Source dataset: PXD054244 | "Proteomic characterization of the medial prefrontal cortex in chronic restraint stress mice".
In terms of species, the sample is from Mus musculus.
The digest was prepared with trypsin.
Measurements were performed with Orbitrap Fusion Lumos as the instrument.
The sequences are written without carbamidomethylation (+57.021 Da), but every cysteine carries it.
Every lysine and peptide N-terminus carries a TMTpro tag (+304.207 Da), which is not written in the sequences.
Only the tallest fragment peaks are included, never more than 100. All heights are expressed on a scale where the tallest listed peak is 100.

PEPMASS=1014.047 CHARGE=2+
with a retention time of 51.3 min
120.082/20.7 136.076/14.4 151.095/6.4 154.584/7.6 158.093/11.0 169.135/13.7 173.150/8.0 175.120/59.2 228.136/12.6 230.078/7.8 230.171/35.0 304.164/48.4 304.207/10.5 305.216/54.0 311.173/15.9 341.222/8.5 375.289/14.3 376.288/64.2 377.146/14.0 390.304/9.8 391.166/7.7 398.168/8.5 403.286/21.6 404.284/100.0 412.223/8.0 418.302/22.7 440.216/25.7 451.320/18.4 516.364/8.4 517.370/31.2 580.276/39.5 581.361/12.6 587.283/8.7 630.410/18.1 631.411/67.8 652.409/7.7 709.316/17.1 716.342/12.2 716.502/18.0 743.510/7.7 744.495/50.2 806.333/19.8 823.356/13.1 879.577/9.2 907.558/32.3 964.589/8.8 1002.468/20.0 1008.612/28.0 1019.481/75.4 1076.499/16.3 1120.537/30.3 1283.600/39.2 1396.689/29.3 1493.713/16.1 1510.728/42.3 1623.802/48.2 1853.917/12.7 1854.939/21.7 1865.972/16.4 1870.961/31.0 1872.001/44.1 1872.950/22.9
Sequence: VLNLYTPVNEFEER
Certainty: 0.99
Other possibilities: none found
Mods: only the fixed ones
Chemical formula: C86[13C]7H144N20[15N]2O28
Calculated mass: 2026.0696 Da
Matched intensity: 71%
Bonds covered: 11 of 13
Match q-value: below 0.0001
Protein's organism: Mus musculus
Measured neutral mass: 2026.079 Da
Residues whose order the peaks leave open: P7-V8, F11-E12
Assigned peaks:
- 120.082: immonium F
- 136.076: immonium Y
- 158.093: y1-NH3
- 175.120: y1
- 228.136: internal LN
- 304.164: y2
- 305.216: cleaved tag
- 311.173: internal PVN
- 341.222: internal LNL
- 376.288: a1
- 391.166: internal NEF
- 404.284: b1
- 412.223: internal TPVN
- 440.216: internal PVNE
- 517.370: b2
- 580.276: y4
- 587.283: internal PVNEF
- 631.411: b3
- 709.316: y5
- 716.502: a4
- 744.495: b4
- 806.333: y6-NH3
- 823.356: y6
- 907.558: b5
- 1002.468: y8-NH3
- 1008.612: b6
- 1019.481: y8
- 1120.537: y9
- 1283.600: y10
- 1396.689: y11
- 1493.713: y12-NH3
- 1510.728: y12
- 1623.802: y13